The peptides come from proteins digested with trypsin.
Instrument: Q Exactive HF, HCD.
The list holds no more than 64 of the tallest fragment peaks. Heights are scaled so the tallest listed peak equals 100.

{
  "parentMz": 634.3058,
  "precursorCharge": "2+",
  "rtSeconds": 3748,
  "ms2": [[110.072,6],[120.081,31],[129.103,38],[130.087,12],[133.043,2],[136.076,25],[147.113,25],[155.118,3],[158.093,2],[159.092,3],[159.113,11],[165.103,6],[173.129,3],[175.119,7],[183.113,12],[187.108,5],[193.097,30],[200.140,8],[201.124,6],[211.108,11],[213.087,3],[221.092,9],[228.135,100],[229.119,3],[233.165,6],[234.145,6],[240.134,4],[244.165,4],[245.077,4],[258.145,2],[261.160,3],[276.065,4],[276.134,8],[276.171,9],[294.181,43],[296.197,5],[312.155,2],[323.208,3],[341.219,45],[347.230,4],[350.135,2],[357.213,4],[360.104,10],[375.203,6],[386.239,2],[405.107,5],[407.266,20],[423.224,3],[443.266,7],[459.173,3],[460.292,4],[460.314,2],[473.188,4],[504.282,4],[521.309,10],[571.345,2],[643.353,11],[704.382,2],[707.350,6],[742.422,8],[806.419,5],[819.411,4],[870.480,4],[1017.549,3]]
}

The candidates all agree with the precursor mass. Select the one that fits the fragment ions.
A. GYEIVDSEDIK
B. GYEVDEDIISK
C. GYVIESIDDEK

Option B, GYEVDEDIISK. Per candidate, the matched b and y ions number 3 for A, 8 for B and 2 for C.

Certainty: 99%
Matched peaks:
129.10 → y1-H2O
130.09 → y1-NH3
136.08 → immonium Y
147.11 → y1
193.10 → a2
221.09 → b2
234.15 → y2
347.23 → y3
350.14 → b3
460.31 → y4
704.38 → y6
819.41 → y7